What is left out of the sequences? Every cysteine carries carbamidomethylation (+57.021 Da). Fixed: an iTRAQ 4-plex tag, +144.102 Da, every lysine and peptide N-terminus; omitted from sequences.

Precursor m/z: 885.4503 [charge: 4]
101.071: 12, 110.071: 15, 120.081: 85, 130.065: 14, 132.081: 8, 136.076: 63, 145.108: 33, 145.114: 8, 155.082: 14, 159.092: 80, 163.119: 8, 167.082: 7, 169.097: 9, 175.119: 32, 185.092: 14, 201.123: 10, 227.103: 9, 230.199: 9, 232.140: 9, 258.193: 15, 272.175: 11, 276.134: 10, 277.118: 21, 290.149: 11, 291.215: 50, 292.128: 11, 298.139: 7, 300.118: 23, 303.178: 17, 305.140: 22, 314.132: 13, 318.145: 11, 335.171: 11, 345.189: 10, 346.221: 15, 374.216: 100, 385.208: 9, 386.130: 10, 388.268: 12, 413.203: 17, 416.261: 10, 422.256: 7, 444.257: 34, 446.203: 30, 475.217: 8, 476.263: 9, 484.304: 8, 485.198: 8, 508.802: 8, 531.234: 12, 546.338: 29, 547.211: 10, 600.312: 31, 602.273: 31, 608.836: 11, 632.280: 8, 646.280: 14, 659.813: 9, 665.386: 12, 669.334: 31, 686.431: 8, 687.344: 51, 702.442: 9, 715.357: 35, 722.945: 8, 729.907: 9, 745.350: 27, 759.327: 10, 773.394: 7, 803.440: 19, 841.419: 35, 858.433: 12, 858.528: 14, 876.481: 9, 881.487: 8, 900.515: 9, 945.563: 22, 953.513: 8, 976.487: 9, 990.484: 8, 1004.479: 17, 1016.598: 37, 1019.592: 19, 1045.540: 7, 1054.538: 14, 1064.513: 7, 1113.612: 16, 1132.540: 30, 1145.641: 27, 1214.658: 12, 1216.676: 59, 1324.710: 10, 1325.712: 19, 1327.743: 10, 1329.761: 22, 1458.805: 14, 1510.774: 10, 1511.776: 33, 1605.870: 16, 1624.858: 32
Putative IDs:
- SAAPESPGYQWLSDGSGVFEIAEASGVRPGTK: 99%
Monoisotopic mass: 3537.7620 Da
Precursor error: +2.9 ppm
Intensity explained: 61%
Source protein: Heat shock protein 75 kDa, mitochondrial (Trap1, Q9CQN1)
Neutral mass: 3537.772 Da
Fragment matches: {"b3": 374.216, "imm(F)": 120.081, "imm(W)": 159.092, "imm(Y)": 136.076, "y11": 1216.676, "b6": 687.344, "y1": 291.215, "y9": 1016.598, "b8": 841.419, "whole tag": 145.108, "b6-18": 669.334, "b5": 600.312, "b10": 1132.540, "internal PGYQ": 446.203, "y4": 546.338, "y10": 1145.641, "y8": 945.563, "y12": 1329.761, "internal FE": 277.118, "y14^2": 803.440, "b9": 1004.479, "b2": 303.178, "y14": 1605.870, "a3": 346.221, "y13": 1458.805, "y20^2": 1054.538, "y7": 858.528, "internal SP": 185.092, "internal PG": 155.082, "imm(Q)": 101.071, "y12^2": 665.386, "internal PGY": 318.145, "internal YQ": 292.128, "internal LS": 201.123, "internal AP": 169.097, "y5": 702.442, "b1": 232.140, "internal PE": 227.103, "y13^2": 729.907, "internal IAEA": 385.208, "a9": 976.487, "y18^2": 953.513, "y16^2": 881.487, "internal PGYQW": 632.280, "y9^2": 508.802, "y20-18^2": 1045.540, "internal SP-18": 167.082, "internal APE": 298.139}

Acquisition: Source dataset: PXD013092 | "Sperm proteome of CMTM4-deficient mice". Material from Mus musculus was analysed. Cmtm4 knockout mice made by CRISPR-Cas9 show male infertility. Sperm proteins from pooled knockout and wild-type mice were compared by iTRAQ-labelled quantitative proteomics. Digestion enzyme: trypsin. The spectra were recorded on Q Exactive.